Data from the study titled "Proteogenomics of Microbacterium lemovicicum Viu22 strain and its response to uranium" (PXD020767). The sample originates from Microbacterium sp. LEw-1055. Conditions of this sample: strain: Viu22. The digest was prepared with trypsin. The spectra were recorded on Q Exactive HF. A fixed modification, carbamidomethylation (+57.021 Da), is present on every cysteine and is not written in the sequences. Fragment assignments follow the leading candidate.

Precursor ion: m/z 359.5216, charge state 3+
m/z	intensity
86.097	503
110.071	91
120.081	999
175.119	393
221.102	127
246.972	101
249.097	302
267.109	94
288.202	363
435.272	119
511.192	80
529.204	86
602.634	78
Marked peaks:
| m/z | ion |
|---|---|
| 175.119 | y1 +R |
| 288.202 | y2 +L |
| 435.272 | y3 +F |
| 267.109 | b2 +EH |
| 529.204 | b4 +FD |
| 249.097 | b2-H2O |
| 511.192 | b4-H2O |
| 86.097 | imm. L/I |
| 110.071 | imm. H |
| 120.081 | imm. F |
Match: EHFDLFLR
ID confidence: confident, 99%
Formula: C51H73N13O13; Share of listed intensity explained: 91%; Bond coverage: 5 of 7; Order not fixed by the main ion series: E1-H2, F3-D4